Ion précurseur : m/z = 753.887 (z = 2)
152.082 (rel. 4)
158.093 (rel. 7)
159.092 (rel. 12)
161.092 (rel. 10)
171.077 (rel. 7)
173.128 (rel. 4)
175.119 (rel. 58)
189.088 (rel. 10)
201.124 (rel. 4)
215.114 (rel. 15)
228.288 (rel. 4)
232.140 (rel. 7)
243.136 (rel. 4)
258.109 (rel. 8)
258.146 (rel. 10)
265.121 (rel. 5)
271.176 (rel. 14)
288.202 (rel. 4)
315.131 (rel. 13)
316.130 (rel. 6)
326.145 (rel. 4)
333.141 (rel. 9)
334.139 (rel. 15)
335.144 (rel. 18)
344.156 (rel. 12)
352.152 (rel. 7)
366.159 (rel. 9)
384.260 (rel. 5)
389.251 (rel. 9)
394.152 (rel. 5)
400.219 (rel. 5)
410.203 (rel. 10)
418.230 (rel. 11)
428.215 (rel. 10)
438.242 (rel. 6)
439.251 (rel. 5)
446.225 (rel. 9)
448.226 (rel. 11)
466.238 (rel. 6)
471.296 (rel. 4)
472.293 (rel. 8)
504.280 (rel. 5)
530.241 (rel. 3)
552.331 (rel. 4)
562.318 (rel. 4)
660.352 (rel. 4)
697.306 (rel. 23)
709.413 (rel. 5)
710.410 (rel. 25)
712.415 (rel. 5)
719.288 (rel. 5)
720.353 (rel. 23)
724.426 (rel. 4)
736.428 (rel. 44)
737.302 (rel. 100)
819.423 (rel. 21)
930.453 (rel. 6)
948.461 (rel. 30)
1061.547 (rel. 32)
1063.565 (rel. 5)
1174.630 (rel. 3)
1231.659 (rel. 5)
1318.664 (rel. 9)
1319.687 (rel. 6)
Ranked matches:
- STSGLLEVSEDNKK, probability 99%
Molecular formula: C62H107N17O26
Monoisotopic mass: 1505.7573 Da
Matched intensity: 31%
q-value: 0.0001
Protein match: La protein homolog (A0A8R1WIK7)
Taxon: Bombyx mori
Measured neutral mass: 1505.759 Da
Residues whose order the peaks leave open: S1-T2, S9-E10, N12-K14
Peaks accounted for: a2 at 161.09, b2-H2O at 171.08, b2 at 189.09, b3-H2O at 258.11, int(SGL) at 258.15, b4-H2O at 315.13, b4 at 333.14, y3 at 389.25, a5 at 418.23, b5-H2O at 428.22, b5 at 446.23, y4 at 504.28, y6 at 720.35, y7 at 819.42, y8-H2O at 930.45, y8 at 948.46, y9 at 1061.55, y10 at 1174.63, y11 at 1231.66

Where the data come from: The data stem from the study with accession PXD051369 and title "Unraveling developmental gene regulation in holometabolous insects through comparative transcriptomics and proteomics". Sample origin: Bombyx mori. Experimental condition: material: whole animal; time: egg, freshly laid (white); stage: egg. Digested with trypsin. Which instrument and fragmentation? Orbitrap Exploris 480 and HCD.